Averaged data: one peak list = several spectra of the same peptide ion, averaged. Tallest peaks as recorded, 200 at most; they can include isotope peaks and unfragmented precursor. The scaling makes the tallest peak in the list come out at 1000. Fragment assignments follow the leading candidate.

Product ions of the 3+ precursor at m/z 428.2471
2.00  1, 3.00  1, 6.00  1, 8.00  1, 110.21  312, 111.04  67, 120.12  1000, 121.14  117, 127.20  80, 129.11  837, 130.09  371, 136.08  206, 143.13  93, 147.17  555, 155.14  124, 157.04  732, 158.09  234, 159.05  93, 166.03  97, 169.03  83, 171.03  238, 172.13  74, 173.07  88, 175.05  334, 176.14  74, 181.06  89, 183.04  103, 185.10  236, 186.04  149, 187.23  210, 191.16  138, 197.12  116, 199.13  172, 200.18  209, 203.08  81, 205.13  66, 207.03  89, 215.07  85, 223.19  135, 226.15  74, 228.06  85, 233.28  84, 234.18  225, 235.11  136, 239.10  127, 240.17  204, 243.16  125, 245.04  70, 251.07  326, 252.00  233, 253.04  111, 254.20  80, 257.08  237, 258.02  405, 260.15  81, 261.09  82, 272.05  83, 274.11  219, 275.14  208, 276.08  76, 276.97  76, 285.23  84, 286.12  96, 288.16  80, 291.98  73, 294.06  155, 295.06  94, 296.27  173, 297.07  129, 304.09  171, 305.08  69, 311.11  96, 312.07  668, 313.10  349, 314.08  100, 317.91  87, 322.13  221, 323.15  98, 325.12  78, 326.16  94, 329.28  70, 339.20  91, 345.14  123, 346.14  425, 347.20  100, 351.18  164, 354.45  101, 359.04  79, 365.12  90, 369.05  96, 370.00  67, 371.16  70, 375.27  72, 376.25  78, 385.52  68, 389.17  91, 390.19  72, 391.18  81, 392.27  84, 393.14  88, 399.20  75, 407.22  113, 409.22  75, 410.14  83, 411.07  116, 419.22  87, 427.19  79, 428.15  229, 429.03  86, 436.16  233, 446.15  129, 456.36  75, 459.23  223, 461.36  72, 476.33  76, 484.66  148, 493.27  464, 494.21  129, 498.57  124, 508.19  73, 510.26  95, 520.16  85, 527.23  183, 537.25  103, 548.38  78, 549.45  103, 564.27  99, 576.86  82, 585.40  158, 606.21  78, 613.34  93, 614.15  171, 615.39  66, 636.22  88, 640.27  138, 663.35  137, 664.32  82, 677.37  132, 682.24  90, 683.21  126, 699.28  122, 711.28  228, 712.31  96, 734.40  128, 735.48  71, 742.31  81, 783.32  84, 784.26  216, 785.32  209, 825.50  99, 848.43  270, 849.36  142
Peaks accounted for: 147.17 y1 +K, 346.14 y3 +AQ, 459.23 y4 +L, 606.21 y5 +F, 663.35 y6 +G, 734.40 y7 +A, 848.43 y8 +N, 493.27 y9++ +H, 585.40 y11++ +AL, 185.10 b2 +LA, 677.37 b7, 339.20 b7++, 129.11 y1-H2O, 157.04 a2, 110.21 immonium H, 120.12 immonium F, 735.48 y7 isotope, 849.36 y8 isotope
Leading candidate: LALHNAGFLAQK 99%
Chemical formula: C59H95N17O15
Stretches of unproven order: A10-Q11

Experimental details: Origin (species): Zea mays. For these spectra the fragmentation method was HCD. Fragment tolerance: 0.5 m/z.